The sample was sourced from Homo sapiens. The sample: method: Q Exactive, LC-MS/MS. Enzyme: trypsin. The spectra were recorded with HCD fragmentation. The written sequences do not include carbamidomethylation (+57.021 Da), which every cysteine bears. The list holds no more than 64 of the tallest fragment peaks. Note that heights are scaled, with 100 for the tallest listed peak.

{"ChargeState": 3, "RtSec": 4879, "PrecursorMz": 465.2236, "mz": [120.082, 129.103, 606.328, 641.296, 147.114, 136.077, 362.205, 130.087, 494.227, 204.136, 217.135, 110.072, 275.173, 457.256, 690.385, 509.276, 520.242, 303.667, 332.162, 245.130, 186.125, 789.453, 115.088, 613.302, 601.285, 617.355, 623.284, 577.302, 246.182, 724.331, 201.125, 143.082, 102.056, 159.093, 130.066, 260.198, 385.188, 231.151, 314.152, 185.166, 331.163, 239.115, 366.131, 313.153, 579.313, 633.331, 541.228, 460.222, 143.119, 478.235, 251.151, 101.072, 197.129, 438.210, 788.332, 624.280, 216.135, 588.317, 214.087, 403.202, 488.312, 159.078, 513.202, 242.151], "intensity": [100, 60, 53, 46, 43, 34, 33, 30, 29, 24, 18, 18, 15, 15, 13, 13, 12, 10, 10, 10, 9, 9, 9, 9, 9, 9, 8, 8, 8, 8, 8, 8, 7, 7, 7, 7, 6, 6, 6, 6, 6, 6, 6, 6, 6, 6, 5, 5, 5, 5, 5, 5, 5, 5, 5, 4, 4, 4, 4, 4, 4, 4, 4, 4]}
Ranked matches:
1. KSDYFM[Oxidation]PFSAGK (near certain)
Modified residues: oxidation on M6
Chemical formula: C64H92N14O19S
Bond coverage: 10 of 11
Measured neutral mass: 1392.649 Da
Order not shown by the fragments: K1-S2
Marked peaks: immonium F at 120.082, y1-H2O at 129.103, y1-NH3 at 130.087, immonium Y at 136.077, y1 at 147.114, internal SA at 159.078, y2-H2O at 186.125, y2 at 204.136, b2 at 216.135, internal PF-CO at 217.135, internal PF at 245.130, y3 at 275.173, y6²⁺ at 303.667, b3-H2O at 313.153, internal PFS-H2O at 314.152, b3 at 331.163, internal PFS at 332.162, y4 at 362.205, internal SDY at 366.131, internal PFSA at 403.202, internal PFSAG at 460.222, b4 at 494.227, y5 at 509.276, internal SDYF at 513.202, y6-H2O at 588.317, y6 at 606.328, a5 at 613.302, b5-H2O at 623.284, b11²⁺ at 624.280, b5 at 641.296, b6-CH4SO at 724.331, b6 at 788.332